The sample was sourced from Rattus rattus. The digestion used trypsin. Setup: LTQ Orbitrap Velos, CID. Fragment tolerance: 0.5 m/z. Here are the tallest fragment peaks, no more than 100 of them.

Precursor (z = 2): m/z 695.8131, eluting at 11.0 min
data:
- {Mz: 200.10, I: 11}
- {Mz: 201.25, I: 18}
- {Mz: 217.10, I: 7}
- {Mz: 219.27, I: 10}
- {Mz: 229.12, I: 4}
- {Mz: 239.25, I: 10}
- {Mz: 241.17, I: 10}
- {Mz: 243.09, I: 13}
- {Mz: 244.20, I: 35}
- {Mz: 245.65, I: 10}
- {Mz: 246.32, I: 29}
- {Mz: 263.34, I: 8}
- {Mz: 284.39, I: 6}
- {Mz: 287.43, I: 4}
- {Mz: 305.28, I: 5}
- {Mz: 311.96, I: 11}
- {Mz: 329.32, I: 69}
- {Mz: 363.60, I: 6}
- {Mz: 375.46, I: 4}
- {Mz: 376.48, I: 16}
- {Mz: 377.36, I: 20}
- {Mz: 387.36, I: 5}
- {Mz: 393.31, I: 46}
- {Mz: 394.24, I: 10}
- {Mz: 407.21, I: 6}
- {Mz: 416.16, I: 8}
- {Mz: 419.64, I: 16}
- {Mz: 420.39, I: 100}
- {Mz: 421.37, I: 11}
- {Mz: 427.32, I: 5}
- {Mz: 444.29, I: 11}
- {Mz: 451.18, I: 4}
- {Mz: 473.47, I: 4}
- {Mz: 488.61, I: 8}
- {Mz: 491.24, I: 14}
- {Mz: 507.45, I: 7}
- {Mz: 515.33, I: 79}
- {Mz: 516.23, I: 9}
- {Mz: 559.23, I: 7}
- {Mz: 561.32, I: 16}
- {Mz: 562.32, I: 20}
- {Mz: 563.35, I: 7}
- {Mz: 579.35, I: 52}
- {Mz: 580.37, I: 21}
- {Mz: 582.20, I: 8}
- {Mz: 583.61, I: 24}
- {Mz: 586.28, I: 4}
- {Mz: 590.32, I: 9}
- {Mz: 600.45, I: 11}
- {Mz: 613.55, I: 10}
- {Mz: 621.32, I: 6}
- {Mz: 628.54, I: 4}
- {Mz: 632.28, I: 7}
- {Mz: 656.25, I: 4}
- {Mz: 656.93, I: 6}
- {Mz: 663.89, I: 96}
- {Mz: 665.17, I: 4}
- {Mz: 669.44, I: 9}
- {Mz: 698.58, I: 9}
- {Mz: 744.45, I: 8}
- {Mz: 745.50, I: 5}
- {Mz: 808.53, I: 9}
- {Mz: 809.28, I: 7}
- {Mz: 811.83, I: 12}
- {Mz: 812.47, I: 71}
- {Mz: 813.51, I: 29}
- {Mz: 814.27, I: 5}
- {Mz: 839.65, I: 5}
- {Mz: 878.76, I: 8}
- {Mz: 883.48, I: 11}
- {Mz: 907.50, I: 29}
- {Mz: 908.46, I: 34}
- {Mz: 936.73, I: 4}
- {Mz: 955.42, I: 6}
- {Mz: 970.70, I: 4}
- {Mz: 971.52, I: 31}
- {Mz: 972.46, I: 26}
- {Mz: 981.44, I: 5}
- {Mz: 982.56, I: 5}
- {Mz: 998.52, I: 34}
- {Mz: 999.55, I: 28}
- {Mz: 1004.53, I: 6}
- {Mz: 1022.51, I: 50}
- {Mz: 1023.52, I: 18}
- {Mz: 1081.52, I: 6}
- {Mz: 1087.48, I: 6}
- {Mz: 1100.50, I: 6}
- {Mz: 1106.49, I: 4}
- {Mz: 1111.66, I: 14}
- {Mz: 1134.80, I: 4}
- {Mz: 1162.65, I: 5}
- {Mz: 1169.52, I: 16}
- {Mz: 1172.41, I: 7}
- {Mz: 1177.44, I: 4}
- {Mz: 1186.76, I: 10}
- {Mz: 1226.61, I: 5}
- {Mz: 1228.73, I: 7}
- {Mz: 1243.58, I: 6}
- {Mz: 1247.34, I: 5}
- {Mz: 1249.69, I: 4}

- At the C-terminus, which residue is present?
  Arginine, symbol R.

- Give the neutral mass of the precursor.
  M = (m/z − 1.00728) × 2 = 1389.612 Da.

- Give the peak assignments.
  246.32  y_2
393.31  y_3
394.24  y_3 M+1
420.39  b_1
421.37  b_1 M+1
561.32  y_5-H2O
562.32  y_5-NH3
563.35  y_5-NH3 M+1
579.35  y_5
580.37  y_5 M+1
669.44  a_3
808.53  y_7
812.47  b_4
813.51  b_4 M+1
883.48  b_5
971.52  y_8
981.44  b_6-NH3
998.52  b_6

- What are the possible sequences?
  (+304.21)-DYNDADM(+15.99)AR
Estimated confidence: confident

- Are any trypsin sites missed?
  Missed sites: 0.

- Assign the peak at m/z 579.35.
  You are looking at y_5 at m/z 579.35, which corresponds to the last 5 residues (ADMAR), charge 1+.

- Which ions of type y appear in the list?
  y2, y3, y5, y7 and y8.

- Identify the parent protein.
  LRP chaperone MESD (Mesd, Q5U2R7, Rattus norvegicus), residues 48 to 56.